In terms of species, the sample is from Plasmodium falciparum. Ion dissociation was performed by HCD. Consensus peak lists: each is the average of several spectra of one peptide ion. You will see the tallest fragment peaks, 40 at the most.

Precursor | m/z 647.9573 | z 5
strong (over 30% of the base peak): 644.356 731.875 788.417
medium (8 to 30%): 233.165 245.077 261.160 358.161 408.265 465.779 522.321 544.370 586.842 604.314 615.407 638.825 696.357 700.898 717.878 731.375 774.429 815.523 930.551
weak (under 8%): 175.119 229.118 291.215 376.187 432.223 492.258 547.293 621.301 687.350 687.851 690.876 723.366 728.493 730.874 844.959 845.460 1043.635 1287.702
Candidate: (itraq4)-AFEEAEK(itraq4)NSPAIIFIDEIDSIAPK(itraq4)R [99%]
Molecular formula: C138[13C]9H235N34[15N]3O44
Bonds covered: 18 of 24
Residues the ladder does not order: A1-E3, A5-K7, S9-P10, P23-K24
What each peak is:
| m/z | ion |
|---|---|
| 175.119 | y1 +R |
| 544.370 | y3 +PK(itraq4) |
| 615.407 | y4 +A |
| 728.493 | y5 +I |
| 815.523 | y6 +S |
| 408.265 | y6++ |
| 930.551 | y7 +D |
| 465.779 | y7++ |
| 1043.635 | y8 +I |
| 522.321 | y8++ |
| 586.842 | y9++ +E |
| 1287.702 | y10 +D |
| 644.356 | y10++ |
| 700.898 | y11++ +I |
| 774.429 | y12++ +F |
| 492.258 | b3 +(itraq4)-AFE |
| 621.301 | b4 +E |
| 547.293 | b7++ +AEK(itraq4) |
| 604.314 | b8++ +N |
| 696.357 | b10++ +SP |
| 731.875 | b11++ +A |
| 788.417 | b12++ +I |
| 844.959 | b13++ +I |
| 638.825 | b9-H2O++ |
| 687.350 | b10-H2O++ |
| 723.366 | b11-NH3++ |
| 229.118 | int(ID) |
| 233.165 | int(IF-CO) |
| 245.077 | int(DE) |
| 261.160 | int(IF) |
| 358.161 | int(IDE) |
| 376.187 | int(FID) |
| 687.851 | b10-H2O++ isotope |
| 845.460 | b13++ isotope |